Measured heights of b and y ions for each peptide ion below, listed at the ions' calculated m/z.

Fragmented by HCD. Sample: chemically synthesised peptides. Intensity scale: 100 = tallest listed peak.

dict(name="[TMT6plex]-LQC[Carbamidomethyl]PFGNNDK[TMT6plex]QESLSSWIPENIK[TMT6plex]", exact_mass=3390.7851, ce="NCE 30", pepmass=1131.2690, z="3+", mass=np.array([343.254, 376.276, 471.313, 603.403, 631.344, 829.498, 942.582, 945.483, 1045.541, 1046.529, 1059.104, 1089.057, 1225.612, 1275.599, 1282.154, 1302.725]), rel_int=np.array([17, 25, 8, 8, 17, 100, 17, 17, 17, 8, 17, 8, 17, 17, 33, 8]), ion=["b1", "y1", "b2", "y3", "b3", "y5", "y6", "b12^2", "b14^2", "b7", "y14^2", "b15^2", "b17^2", "b9", "b18^2", "y9"])

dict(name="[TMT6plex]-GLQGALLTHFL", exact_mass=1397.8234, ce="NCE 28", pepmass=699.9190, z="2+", mass=np.array([279.170, 400.276, 416.229, 517.277, 528.334, 560.837, 630.361, 634.372, 656.393, 743.445, 769.477, 882.561, 983.609, 1120.668]), rel_int=np.array([7, 2, 28, 13, 3, 97, 4, 100, 8, 2, 15, 19, 36, 3]), ion=["y2", "b2", "y3", "y4", "b3", "b9^2", "y5", "b10^2", "b5", "y6", "b6", "b7", "b8", "b9"])

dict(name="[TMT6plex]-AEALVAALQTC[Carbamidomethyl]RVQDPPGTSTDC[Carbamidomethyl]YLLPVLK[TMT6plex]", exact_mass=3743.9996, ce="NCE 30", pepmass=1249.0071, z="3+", mass=np.array([301.207, 376.276, 430.250, 489.360, 501.287, 614.371, 685.481, 713.440, 757.422, 784.477, 798.565, 855.514, 870.985, 911.649, 928.499, 945.516, 968.598, 1096.656, 1234.743, 1256.139, 1855.990, 1890.024]), rel_int=np.array([2, 6, 3, 3, 3, 5, 20, 5, 1, 3, 4, 3, 2, 1, 100, 8, 2, 1, 4, 2, 3, 8]), ion=["b1", "y1", "b2", "y2", "b3", "b4", "y4", "b5", "b12^2", "b6", "y5", "b7", "b14^2", "y6", "b15^2", "y15^2", "b8", "b9", "y8", "b22^2", "b15", "y15"])

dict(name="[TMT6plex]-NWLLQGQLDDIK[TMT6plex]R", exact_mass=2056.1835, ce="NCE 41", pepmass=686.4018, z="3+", mass=np.array([175.119, 266.692, 323.234, 344.213, 380.748, 438.261, 494.803, 530.292, 532.377, 558.832, 587.343, 643.377, 645.461, 651.372, 707.914, 756.461, 760.488, 764.456, 857.496, 875.515, 884.519, 941.541, 942.043, 988.599, 1069.599, 1116.657, 1173.679, 1182.683, 1297.710, 1301.737, 1412.737, 1414.822, 1527.906]), rel_int=np.array([59, 5, 56, 78, 55, 4, 6, 95, 6, 2, 13, 100, 27, 9, 14, 49, 22, 11, 9, 11, 18, 13, 9, 9, 6, 3, 22, 2, 4, 10, 5, 13, 5]), ion=["y1", "y2^2", "y3^2", "b1", "y4^2", "y5^2", "y6^2", "b2", "y2", "y7^2", "y8^2", "b3", "y3", "y9^2", "y10^2", "b4", "y4", "y11^2", "y12^2", "y5", "b5", "b6", "b12^2", "y6", "b7", "y7", "y8", "b8", "b9", "y9", "b10", "y10", "y11"])

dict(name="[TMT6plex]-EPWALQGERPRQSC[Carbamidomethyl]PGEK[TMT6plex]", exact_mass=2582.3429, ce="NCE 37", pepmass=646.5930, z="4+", mass=np.array([330.200, 359.213, 376.276, 456.266, 481.928, 505.318, 562.340, 644.337, 648.849, 659.393, 713.382, 722.388, 736.699, 742.386, 819.423, 826.466, 906.455, 1034.514]), rel_int=np.array([23, 69, 46, 15, 15, 15, 38, 38, 15, 100, 92, 8, 15, 92, 15, 23, 8, 23]), ion=["y4^2", "b1", "y1", "b2", "y10^3", "y2", "y3", "y9^2", "b9^2", "y4", "b4", "y10^2", "b17^3", "y17^3", "y5", "b5", "y6", "y7"])

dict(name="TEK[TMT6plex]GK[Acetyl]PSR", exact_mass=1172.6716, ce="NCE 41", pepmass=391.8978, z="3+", mass=np.array([175.119, 180.106, 231.098, 262.151, 359.204, 472.298, 529.309, 536.819, 586.331, 588.355, 645.377]), rel_int=np.array([63, 4, 8, 16, 100, 31, 4, 7, 24, 4, 5]), ion=["y1", "y3^2", "b2", "y2", "y3", "y6^2", "y4", "y7^2", "y5", "b3", "b4"])

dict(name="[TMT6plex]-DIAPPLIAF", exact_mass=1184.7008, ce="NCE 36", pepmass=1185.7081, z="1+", mass=np.array([166.086, 237.123, 345.197, 350.207, 458.281, 529.318, 560.344, 626.371, 657.397, 723.424, 836.508, 949.592, 1020.629]), rel_int=np.array([2, 2, 100, 1, 82, 98, 7, 24, 47, 4, 14, 4, 2]), ion=["y1", "y2", "b1", "y3", "b2", "b3", "y5", "b4", "y6", "b5", "b6", "b7", "b8"])

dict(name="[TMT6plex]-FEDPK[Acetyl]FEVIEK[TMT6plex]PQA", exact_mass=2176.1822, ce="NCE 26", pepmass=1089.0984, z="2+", mass=np.array([315.166, 377.239, 506.281, 621.308, 672.424, 801.467, 888.466, 914.551, 932.019, 1013.619, 1035.535, 1142.662, 1263.646, 1289.730, 1376.730, 1505.773, 1556.889]), rel_int=np.array([10, 7, 11, 100, 14, 8, 3, 5, 12, 3, 2, 2, 2, 1, 1, 1, 7]), ion=["y3", "b1", "b2", "b3", "y4", "y5", "b5", "y6", "b11^2", "y7", "b6", "y8", "b8", "y9", "b9", "b10", "y11"])

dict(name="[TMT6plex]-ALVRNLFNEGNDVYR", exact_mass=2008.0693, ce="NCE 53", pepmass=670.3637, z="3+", mass=np.array([175.119, 301.207, 335.234, 338.182, 392.256, 414.291, 437.251, 448.798, 513.360, 522.332, 552.278, 579.353, 643.875, 672.385, 723.342]), rel_int=np.array([86, 91, 12, 16, 13, 100, 37, 7, 37, 4, 3, 9, 2, 2, 6]), ion=["y1", "b1", "b4^2", "y2", "b5^2", "b2", "y3", "b6^2", "b3", "b7^2", "y4", "b8^2", "b9^2", "b10^2", "y6"])

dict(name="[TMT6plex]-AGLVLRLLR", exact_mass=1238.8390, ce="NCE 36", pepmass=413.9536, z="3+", mass=np.array([175.119, 279.198, 288.203, 301.207, 335.740, 358.229, 385.274, 401.287, 420.287, 441.816, 470.327, 471.313, 476.829, 533.371, 570.381, 670.472, 683.465, 769.541, 882.625, 939.646]), rel_int=np.array([57, 3, 12, 6, 4, 45, 5, 29, 33, 2, 17, 100, 10, 12, 44, 2, 6, 3, 2, 2]), ion=["y1", "y4^2", "y2", "b1", "y5^2", "b2", "y6^2", "y3", "b6^2", "y7^2", "y8^2", "b3", "b7^2", "b8^2", "b4", "y5", "b5", "y6", "y7", "y8"])

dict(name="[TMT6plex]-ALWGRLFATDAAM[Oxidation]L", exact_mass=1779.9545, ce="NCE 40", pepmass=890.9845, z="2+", mass=np.array([132.102, 279.137, 301.207, 414.291, 537.327, 572.845, 600.371, 623.369, 657.392, 680.882, 716.401, 751.919, 813.493, 1360.757, 1431.795]), rel_int=np.array([3, 5, 30, 20, 4, 5, 11, 4, 5, 100, 25, 15, 2, 15, 2]), ion=["y1", "y2", "b1", "b2", "b7^2", "b8^2", "b3", "b9^2", "b4", "b10^2", "b11^2", "b12^2", "b5", "b10", "b11"])

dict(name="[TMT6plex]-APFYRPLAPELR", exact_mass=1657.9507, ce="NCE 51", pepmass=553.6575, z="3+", mass=np.array([175.119, 288.203, 301.207, 398.260, 417.246, 432.750, 481.276, 514.298, 537.819, 545.328, 573.337, 585.336, 698.420, 708.392, 795.472, 961.546]), rel_int=np.array([98, 77, 100, 20, 3, 11, 5, 18, 8, 50, 6, 16, 10, 10, 32, 4]), ion=["y1", "y2", "b1", "b2", "y3", "b5^2", "b6^2", "y4", "b7^2", "b3", "b8^2", "y5", "y6", "b4", "y7", "b6"])

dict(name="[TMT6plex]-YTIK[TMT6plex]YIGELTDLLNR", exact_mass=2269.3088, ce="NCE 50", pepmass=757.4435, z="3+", mass=np.array([175.119, 289.162, 393.234, 402.246, 482.815, 494.281, 515.330, 564.347, 572.322, 607.365, 620.889, 630.357, 649.400, 713.921, 731.405, 770.463, 844.489, 878.500, 964.623, 1030.553, 1127.687, 1143.637, 1306.700]), rel_int=np.array([90, 17, 71, 13, 41, 76, 100, 28, 2, 33, 10, 9, 16, 20, 6, 1, 11, 4, 5, 10, 2, 6, 4]), ion=["y1", "y2", "b1", "y3", "b4^2", "b2", "y4", "b5^2", "y10^2", "b3", "b6^2", "y5", "b7^2", "b8^2", "y6", "b9^2", "y7", "b11^2", "b4", "y9", "b5", "y10", "y11"])